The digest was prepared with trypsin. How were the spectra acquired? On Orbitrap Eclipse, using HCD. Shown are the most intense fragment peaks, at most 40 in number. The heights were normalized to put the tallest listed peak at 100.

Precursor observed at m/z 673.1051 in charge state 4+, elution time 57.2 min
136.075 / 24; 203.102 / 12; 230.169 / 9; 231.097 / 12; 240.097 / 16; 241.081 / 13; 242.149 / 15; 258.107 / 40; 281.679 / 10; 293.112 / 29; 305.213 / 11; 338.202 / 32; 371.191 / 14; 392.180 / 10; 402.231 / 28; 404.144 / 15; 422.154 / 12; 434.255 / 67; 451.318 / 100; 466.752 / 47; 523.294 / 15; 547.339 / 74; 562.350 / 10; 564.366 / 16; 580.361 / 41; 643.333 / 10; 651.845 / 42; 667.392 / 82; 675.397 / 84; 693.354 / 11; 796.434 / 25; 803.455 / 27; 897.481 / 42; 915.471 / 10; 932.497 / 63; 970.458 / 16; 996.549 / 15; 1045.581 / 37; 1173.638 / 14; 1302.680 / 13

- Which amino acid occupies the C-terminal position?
  Lysine [K].

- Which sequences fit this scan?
  [+304.2071]-ELQQELQEYEVVTESEK[+304.2071]
Estimated confidence: very high, 99%

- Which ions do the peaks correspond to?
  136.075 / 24 [immonium Y]; 203.102 / 12 [internal TE-CO]; 230.169 / 9 [unassigned]; 231.097 / 12 [internal TE]; 240.097 / 16 [internal QE-H2O]; 241.081 / 13 [unassigned]; 242.149 / 15 [internal LQ]; 258.107 / 40 [internal QE]; 281.679 / 10 [y2-H2O²⁺]; 293.112 / 29 [internal EY]; 305.213 / 11 [intact tag]; 338.202 / 32 [unassigned]; 371.191 / 14 [internal QEL]; 392.180 / 10 [internal YEV]; 402.231 / 28 [unassigned]; 404.144 / 15 [internal EYE-H2O]; 422.154 / 12 [internal EYE]; 434.255 / 67 [b1]; 451.318 / 100 [y1]; 466.752 / 47 [unassigned]; 523.294 / 15 [unassigned]; 547.339 / 74 [b2]; 562.350 / 10 [y2-H2O]; 564.366 / 16 [unassigned]; 580.361 / 41 [y2]; 643.333 / 10 [unassigned]; 651.845 / 42 [unassigned]; 667.392 / 82 [y3]; 675.397 / 84 [b3]; 693.354 / 11 [unassigned]; 796.434 / 25 [y4]; 803.455 / 27 [b4]; 897.481 / 42 [y5]; 915.471 / 10 [b5-NH3]; 932.497 / 63 [b5]; 970.458 / 16 [unassigned]; 996.549 / 15 [y6]; 1045.581 / 37 [b6]; 1173.638 / 14 [b7]; 1302.680 / 13 [b8]

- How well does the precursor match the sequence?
  -2.9 ppm, based on a calculated m/z of 673.1071.

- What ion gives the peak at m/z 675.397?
  m/z 675.397: b3, the first 3 residues (ELQ), charge 1+.

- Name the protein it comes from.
  Synapse-associated protein 1 (SYAP1, Q96A49), residues 319 to 335.

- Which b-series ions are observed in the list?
  b1, b2, b3, b4, b5, b6, b7 and b8.